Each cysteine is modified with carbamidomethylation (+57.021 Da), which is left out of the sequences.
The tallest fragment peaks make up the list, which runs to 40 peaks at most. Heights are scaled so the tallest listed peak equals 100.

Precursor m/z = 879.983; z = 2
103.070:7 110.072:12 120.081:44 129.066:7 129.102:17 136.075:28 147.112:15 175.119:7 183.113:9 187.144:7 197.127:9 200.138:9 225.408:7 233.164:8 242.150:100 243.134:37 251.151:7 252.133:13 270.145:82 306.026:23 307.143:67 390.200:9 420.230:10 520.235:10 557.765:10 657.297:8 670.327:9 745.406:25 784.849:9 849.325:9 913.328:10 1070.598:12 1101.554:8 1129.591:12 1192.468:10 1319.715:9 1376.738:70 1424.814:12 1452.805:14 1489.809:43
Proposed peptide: (ac)-NILGGTVFREPIICK
Estimated probability: 0.65
Neutral mass: 1757.951 Da
Annotation: immonium F 120.08, a1 129.07, y1-H2O 129.10, y1 147.11, a2 242.15, b2-H2O 252.13, b2 270.15, y2 307.14, y3 420.23, y13 2+ 745.41, b10 1129.59, y11 1319.72, y12 1376.74, a13 1424.81, b13 1452.81, y13 1489.81

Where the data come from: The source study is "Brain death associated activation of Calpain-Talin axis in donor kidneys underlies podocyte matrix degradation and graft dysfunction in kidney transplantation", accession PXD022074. The sample analysed here came from Homo sapiens. The sample was digested using trypsin. Note that the instrument was Q Exactive HF.